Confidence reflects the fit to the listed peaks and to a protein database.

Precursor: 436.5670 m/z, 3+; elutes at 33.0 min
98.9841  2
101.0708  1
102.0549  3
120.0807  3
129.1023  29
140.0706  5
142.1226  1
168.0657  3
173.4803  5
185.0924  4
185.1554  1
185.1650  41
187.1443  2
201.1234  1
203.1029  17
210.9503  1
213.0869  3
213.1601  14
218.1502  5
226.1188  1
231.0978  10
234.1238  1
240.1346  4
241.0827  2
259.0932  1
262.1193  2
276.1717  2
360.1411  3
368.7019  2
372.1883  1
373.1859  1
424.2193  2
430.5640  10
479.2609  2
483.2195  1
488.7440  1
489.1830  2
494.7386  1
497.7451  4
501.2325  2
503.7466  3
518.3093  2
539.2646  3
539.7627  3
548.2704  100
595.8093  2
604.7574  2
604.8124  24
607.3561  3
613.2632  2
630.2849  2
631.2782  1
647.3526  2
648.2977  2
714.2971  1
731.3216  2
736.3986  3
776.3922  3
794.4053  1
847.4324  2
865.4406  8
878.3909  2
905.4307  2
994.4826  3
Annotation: [(102.0549, "imm. E"), (120.0807, "imm. F"), (185.1650, "a2"), (201.1234, "y2-NH3"), (203.1029, "internal TE-CO"), (213.0869, "internal TE-H2O"), (213.1601, "b2"), (218.1502, "y2"), (231.0978, "internal TE"), (234.1238, "internal NF-CO"), (240.1346, "y4^2"), (241.0827, "internal EE-H2O"), (259.0932, "internal EE"), (262.1193, "internal NF"), (276.1717, "internal FK"), (360.1411, "internal TEE"), (368.7019, "y6^2"), (372.1883, "internal EKN"), (424.2193, "y7-H2O^2"), (430.5640, "precursor-H2O^3"), (479.2609, "y4"), (488.7440, "y8-H2O^2"), (489.1830, "internal TEEE"), (497.7451, "y8^2"), (501.2325, "internal EEKN"), (518.3093, "internal KNFK"), (539.2646, "y9-H2O^2"), (539.7627, "y9-H2O^2 iso1"), (548.2704, "y9^2"), (595.8093, "y10-H2O^2"), (604.8124, "y10^2"), (607.3561, "y5"), (736.3986, "y6"), (847.4324, "y7-H2O"), (865.4406, "y7"), (994.4826, "y8")]
Peptide: VITEEEKNFKA
Conf.: firm, 99%
Close rivals: none in contention
Modifications: none | Elemental formula: C58H94N14O20 | Measured neutral mass: 1306.679 Da | Order taken from the database: N8-F9, K10-A11

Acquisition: The analysed material came from Homo sapiens. Data were acquired on peptides that had not been treated with a protease. Instrument: Orbitrap Fusion (fragmentation by HCD).